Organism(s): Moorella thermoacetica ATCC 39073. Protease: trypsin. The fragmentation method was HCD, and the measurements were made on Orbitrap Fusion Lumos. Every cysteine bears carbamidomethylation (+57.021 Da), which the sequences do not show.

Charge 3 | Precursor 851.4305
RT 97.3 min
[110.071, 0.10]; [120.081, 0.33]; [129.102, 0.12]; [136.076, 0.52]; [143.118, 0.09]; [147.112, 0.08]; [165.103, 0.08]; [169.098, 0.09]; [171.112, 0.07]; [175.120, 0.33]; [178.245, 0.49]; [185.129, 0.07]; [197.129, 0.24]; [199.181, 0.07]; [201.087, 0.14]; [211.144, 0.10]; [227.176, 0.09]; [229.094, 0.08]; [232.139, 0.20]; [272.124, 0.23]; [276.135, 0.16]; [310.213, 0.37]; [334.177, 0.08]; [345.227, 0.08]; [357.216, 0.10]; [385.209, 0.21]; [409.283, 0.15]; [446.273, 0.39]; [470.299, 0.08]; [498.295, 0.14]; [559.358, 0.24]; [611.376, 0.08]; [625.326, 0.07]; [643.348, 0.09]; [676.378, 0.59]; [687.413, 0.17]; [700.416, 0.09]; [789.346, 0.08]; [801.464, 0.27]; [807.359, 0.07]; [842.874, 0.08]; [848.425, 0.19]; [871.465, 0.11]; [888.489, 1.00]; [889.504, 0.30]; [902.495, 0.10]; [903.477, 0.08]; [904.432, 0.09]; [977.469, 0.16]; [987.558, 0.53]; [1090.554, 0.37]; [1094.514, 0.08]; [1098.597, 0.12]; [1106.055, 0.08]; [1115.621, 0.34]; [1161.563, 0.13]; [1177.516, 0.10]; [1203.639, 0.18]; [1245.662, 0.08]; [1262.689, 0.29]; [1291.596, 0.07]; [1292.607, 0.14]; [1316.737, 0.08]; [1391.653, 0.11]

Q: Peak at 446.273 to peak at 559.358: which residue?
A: Taking the difference yields 113.085, in agreement with leucine or isoleucine (L/I), residue mass 113.084.

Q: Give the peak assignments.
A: imm(F) = 120.08; imm(Y) = 136.08; a2 = 143.12; b2 = 171.11; y1 = 175.12; y2 = 232.14; int(FQ) = 276.14; b3 = 334.18; y3 = 345.23; y4 = 446.27; y5 = 559.36; y6 = 687.41; b8-H2O = 789.35; y7 = 801.46; b8 = 807.36; y8-NH3 = 871.47; y8 = 888.49; y9 = 987.56; y10-NH3 = 1098.60; y10 = 1115.62; b12 = 1177.52; y11-NH3 = 1245.66; y11 = 1262.69

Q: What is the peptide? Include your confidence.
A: GLYGEGTEAQGNIFQVSNQITLGR (confidence 99%)
Likely also present: AEALLILEGDPYVAAR (2+, m/z 850.96): b2 = 201.09; b3 = 272.12; b4 = 385.21; b5 = 498.30; b6 = 611.38; y6 = 676.38; y8 = 848.43; y9 = 977.47; y10 = 1090.55; y11 = 1203.64